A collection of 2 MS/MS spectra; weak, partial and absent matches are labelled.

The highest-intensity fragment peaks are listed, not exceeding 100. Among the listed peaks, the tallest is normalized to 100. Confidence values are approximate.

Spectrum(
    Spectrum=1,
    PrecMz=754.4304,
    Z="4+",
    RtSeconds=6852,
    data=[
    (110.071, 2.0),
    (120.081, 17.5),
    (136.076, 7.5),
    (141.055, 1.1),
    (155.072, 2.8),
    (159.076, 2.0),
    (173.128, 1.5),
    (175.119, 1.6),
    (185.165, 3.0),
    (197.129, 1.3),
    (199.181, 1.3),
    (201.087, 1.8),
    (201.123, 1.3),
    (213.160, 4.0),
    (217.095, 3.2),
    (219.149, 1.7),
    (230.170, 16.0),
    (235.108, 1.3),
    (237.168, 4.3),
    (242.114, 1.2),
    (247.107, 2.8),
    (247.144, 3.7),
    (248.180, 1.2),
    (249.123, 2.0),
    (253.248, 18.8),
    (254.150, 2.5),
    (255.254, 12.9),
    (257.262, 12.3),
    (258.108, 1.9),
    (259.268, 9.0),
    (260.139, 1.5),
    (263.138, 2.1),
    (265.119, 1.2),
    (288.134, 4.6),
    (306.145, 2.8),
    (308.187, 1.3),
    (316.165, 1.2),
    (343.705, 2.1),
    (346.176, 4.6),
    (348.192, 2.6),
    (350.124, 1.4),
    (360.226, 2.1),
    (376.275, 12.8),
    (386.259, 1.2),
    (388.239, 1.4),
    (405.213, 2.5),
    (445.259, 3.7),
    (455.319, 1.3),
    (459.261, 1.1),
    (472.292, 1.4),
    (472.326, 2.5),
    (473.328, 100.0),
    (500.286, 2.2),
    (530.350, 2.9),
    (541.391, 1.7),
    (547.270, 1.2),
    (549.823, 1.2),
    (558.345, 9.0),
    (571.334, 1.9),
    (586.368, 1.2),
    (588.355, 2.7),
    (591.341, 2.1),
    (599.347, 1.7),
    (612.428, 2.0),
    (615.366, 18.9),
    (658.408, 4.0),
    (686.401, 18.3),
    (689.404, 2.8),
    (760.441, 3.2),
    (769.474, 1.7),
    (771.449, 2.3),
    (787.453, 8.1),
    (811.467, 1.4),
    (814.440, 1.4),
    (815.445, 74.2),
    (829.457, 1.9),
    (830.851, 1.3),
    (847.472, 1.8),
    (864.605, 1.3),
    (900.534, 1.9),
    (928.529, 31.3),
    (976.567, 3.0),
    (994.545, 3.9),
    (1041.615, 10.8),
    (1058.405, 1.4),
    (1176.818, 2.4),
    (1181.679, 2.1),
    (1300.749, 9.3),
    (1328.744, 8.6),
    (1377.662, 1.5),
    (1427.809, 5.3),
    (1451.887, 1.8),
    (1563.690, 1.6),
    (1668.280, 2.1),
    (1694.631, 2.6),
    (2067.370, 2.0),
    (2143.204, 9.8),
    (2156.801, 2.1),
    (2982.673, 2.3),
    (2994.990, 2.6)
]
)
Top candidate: [+229.1629]-GSALGAEIIGTFVLVYTVFSATDPK[+229.1629] - 55%; or [+229.1629]-GTGLGAEIIGTFVLVYTVFSATDPK[+229.1629] - 35%
More than one sequence is compatible with the scan.
Peaks accounted for (first sequence): 120.081 (immonium F); 136.076 (immonium Y); 159.076 (int SA); 173.128 (int TV-CO); 185.165 (int VL-CO); 201.087 (int AE); 201.123 (int TV); 213.160 (int VL); 217.095 (int FS-H2O); 219.149 (int FV-CO); 230.170 (intact tag); 235.108 (int FS); 237.168 (y2++); 247.107 (int YT-H2O); 247.144 (int FV); 249.123 (int TF); 258.108 (int GAE); 263.138 (int VY); 265.119 (int YT); 288.134 (int GTF-H2O); 306.145 (int GTF); 348.192 (int TFV); 360.226 (int FVL); 376.275 (y1); 405.213 (int GTFV); 445.259 (b3); 455.319 (y2-H2O); 473.328 (y2); 530.350 (a4); 558.345 (b4); 571.334 (y3-NH3); 588.355 (y3); 615.366 (b5); 658.408 (a6); 686.401 (b6); 689.404 (y4); 760.441 (y5); 787.453 (a7); 815.445 (b7); 829.457 (y6-H2O); 847.472 (y6); 900.534 (a8); 928.529 (b8); 994.545 (y7); 1041.615 (b9); 1181.679 (b11-H2O); 1328.744 (b12-H2O); 1427.809 (b13-H2O)

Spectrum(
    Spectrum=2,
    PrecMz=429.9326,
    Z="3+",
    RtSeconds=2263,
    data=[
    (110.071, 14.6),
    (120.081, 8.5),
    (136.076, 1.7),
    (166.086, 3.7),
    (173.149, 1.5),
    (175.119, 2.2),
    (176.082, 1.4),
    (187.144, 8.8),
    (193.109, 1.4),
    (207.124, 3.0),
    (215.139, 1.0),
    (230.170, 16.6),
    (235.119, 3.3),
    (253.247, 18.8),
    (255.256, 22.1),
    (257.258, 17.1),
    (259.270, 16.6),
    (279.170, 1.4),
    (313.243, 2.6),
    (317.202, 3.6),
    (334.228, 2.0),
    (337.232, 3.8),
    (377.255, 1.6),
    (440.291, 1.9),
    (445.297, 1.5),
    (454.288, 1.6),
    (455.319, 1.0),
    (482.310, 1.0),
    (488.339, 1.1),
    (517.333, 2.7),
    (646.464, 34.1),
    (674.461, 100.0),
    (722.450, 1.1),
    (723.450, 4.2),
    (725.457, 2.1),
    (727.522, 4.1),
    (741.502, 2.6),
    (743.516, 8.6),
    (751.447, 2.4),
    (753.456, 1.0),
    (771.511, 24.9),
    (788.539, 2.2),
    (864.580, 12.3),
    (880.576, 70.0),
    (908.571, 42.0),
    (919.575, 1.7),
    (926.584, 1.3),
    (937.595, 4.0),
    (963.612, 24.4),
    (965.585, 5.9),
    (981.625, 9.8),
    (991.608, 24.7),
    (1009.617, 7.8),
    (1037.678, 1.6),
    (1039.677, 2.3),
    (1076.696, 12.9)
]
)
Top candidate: [+229.1629]-SK[+229.1629]PHTIF - 50%; or [+229.1629]-SK[+229.1629]PHTLF - 50%
Mass alone cannot separate the I and L versions.
Peaks accounted for (first sequence): 110.071 (immonium H); 120.081 (immonium F); 166.086 (y1); 187.144 (int TI-CO); 207.124 (int PH-CO); 215.139 (int TI); 230.170 (intact tag); 235.119 (int PH); 279.170 (y2); 317.202 (b1); 377.255 (b3-H2O++); 455.319 (int K[+229.1629]P); 646.464 (a2); 674.461 (b2); 743.516 (a3); 771.511 (b3); 880.576 (a4); 908.571 (b4); 981.625 (a5); 991.608 (b5-H2O); 1009.617 (b5)

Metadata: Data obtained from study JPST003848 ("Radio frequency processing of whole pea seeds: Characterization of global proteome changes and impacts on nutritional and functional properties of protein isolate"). Species: Lathyrus oleraceus subsp. oleraceus. The proteins had been digested by trypsin. MS instrument: Q Exactive.